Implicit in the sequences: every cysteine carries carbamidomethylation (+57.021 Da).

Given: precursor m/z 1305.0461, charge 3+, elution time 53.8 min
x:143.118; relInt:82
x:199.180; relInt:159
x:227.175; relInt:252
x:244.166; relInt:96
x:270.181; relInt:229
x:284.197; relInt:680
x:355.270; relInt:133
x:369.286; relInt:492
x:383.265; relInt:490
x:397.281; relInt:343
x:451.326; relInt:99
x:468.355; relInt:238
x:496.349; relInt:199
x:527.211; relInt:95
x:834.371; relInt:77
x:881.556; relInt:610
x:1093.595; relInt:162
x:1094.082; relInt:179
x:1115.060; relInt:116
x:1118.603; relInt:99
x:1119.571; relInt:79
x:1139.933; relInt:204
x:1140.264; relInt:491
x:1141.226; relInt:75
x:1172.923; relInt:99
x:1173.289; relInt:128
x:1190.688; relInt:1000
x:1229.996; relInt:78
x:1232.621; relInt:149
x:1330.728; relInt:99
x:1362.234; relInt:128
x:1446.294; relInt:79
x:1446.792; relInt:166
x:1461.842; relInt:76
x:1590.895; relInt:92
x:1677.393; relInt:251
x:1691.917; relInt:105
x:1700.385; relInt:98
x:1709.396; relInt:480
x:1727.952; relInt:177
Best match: LLGIVPEANDGHLATLLPM(+15.99)LHTESALPPDGRPTLLPK
Certainty: 0.90
Competing matches: none
Modified residues: oxidation on M19
Monoisotopic mass: 3912.1183 Da
Explained intensity: 72%
Protein's organism: Homo sapiens
Annotated peaks:
199.18	a2
227.18	b2
244.17	y2
270.18	internal-GIV
284.20	b3
369.29	a4
383.27	internal-LGIV
397.28	b4
468.36	a5
496.35	b5
527.21	internal-PEAND
881.56	y8
1093.60	y20^2
1190.69	y11
1362.23	b26^2
1446.29	y27^2
1446.79	y27^2 isotope
1461.84	y14
1590.90	y15
1677.39	y32-CH4SO^2
1700.39	y32-H2O^2
1709.40	y32^2

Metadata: Sample origin: Homo sapiens. Digestion: trypsin. Peptides were fragmented with HCD.